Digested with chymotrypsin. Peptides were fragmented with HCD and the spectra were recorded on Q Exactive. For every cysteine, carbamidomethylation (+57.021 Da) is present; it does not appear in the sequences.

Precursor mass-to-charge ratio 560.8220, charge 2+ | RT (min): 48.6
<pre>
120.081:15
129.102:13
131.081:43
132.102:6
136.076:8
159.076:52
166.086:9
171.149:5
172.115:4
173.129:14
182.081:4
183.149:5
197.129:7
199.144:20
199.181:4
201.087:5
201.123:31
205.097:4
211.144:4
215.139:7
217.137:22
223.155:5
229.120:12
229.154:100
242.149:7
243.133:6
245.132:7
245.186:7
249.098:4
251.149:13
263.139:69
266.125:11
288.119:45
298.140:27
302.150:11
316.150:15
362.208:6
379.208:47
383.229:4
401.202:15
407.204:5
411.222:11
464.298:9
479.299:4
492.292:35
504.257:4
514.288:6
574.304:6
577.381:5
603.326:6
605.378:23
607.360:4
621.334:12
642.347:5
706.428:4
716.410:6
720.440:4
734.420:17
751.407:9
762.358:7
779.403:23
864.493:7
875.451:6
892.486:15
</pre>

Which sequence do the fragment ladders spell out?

The neutral mass calculated from the precursor m/z 560.8220 and charge 2+ is 1119.629 Da.

We read the y series from the C-terminus, starting from water plus a proton (19.018):
y1 132.102: +113.084 = L/I
y2 229.154: +97.052 = P
y4 479.299: +250.145 = possibly H + L/I (order not shown)
y5 607.360: +128.061 = Q
y6 720.440: +113.080 = L/I
Delta mass, final y ion to intact peptide (MH+): 400.20 = a stretch of undetermined residues

b series, read from the N-terminus, beginning at a proton (1.007):
b2 159.076: +158.069 = possibly A + S, or G + T (order not shown)
b3 288.119: +129.043 = E
b4 401.202: +113.083 = L/I
b5 514.288: +113.086 = L/I
b6 642.347: +128.059 = Q
b7 779.403: +137.056 = H
b8 892.486: +113.083 = L/I
From: last b ion; to: whole peptide (MH+ - H2O); difference: 210.14 = possibly L/I + P (order not shown)

Reading, N- to C-terminus: [158.069]ELLQHLPL (unresolved stretches are given as masses). Leu and Ile weigh the same, so both are written L.

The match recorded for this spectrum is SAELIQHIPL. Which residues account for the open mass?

- SA: calculated 158.069, observed 158.069
The peptide's calculated mass is 1119.629 Da.

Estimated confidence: 99%
Fragment ions:
- y2+, 229.154
- b2+, 159.076
- int. IQH, 379.208
- b3+, 288.119
- a2+, 131.081
- int. LIQH, 492.292
- b7+, 779.403
- b8+, 892.486
- b4+, 401.202
- a7+, 751.407
- a8+, 864.493
- y1+, 132.102
- b5+, 514.288
- b6+, 642.347
- y6+, 720.440
- y5+, 607.360
- y2-H2O+, 211.144
- y4+, 479.299